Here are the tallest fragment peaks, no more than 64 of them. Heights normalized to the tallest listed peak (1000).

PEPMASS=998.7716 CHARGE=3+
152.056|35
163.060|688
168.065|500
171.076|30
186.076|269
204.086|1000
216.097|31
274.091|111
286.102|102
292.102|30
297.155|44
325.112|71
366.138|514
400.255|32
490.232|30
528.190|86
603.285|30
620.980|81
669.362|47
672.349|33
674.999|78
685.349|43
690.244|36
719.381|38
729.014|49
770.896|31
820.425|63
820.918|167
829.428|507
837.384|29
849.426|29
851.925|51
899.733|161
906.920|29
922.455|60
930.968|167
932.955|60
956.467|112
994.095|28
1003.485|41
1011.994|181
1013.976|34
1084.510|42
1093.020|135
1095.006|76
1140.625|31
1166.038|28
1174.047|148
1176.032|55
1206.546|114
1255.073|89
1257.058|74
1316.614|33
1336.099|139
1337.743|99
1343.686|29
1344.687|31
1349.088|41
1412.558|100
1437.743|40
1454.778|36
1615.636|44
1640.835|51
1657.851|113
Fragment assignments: nothing assigned
Rank 1: no peptide assigned

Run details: Cleaved with trypsin. Fragmentation method: HCD.